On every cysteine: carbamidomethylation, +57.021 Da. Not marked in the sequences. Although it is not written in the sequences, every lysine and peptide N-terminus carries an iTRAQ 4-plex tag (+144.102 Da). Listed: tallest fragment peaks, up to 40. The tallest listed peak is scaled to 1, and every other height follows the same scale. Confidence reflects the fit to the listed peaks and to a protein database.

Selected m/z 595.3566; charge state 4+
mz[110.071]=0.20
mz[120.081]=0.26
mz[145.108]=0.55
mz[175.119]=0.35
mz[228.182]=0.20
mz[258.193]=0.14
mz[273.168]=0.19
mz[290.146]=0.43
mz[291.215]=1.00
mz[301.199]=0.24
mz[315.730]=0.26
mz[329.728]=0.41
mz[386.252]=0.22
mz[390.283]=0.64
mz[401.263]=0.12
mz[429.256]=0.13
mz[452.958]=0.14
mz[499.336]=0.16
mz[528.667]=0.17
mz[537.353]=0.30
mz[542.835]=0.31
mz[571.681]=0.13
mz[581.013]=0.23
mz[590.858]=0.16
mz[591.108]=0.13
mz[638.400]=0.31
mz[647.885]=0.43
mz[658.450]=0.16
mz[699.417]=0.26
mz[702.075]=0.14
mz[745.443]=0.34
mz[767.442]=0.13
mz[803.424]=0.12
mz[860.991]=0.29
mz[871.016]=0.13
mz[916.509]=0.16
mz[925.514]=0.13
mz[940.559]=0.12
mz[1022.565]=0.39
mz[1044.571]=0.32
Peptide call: IQKPTLDKPSAETFVK [99%]
Chemical formula: C98[13C]12H184N24[15N]4O29
Monoisotopic mass: 2377.4068 Da
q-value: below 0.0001
From protein: Very-long-chain 3-oxoacyl-CoA reductase (Hsd17b12, O70503)
Neutral mass: 2377.397 Da
Fragment matches: y1 (291.215); y2 (390.283); y3 (537.353); y4 (638.400); y5 (767.442); y7 (925.514); y8 (1022.565); y9 2+ (647.885); y13 2+ (860.991); b1 (258.193); b2 (386.252); b3 (658.450); b3 2+ (329.728); b7 2+ (542.835); b8 3+ (452.958); b12 2+ (871.016); b12 3+ (581.013); precursor-H2O 4+ (590.858); precursor-NH3 4+ (591.108); QK internal (401.263); PTLDK internal (699.417); imm(F) (120.081); whole tag (145.108)

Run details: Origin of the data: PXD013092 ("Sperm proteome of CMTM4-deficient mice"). Source species: Mus musculus. The sample: material: sperm; itraq mix: Cmtm4 knockout and wild type. Digest: trypsin. Analysis was carried out on Q Exactive.